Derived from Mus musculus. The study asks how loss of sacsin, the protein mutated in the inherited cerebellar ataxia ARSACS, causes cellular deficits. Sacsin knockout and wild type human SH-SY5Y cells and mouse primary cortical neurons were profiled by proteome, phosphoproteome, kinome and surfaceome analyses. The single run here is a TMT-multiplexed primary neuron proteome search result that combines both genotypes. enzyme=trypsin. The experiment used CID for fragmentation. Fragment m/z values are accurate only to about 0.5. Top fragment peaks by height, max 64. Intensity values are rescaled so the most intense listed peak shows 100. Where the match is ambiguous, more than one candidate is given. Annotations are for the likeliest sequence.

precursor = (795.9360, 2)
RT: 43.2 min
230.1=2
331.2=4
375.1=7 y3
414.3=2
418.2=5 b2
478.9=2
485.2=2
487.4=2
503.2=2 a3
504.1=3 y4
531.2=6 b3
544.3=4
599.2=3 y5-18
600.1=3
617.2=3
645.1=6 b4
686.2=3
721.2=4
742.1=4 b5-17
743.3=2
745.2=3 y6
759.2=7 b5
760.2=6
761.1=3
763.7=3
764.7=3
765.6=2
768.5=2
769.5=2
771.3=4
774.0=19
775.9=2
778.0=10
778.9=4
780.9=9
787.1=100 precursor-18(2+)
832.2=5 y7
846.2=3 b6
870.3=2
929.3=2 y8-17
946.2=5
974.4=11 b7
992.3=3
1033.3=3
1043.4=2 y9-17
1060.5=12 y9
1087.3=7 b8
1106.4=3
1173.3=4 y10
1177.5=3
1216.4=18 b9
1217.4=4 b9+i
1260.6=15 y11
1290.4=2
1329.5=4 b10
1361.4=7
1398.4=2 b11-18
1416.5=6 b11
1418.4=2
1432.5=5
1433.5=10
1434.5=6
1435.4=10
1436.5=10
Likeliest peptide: [TMT6plex]-TSLNNSQLELSR - very strong
Mods: a TMT 6/10/11-plex tag on the N-terminus
Theoretical neutral mass: 1589.8576 Da
Precursor error: -0.1 ppm
Backbone bonds with an ion: 11 of 11
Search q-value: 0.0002
Order not fixed by the main ion series: none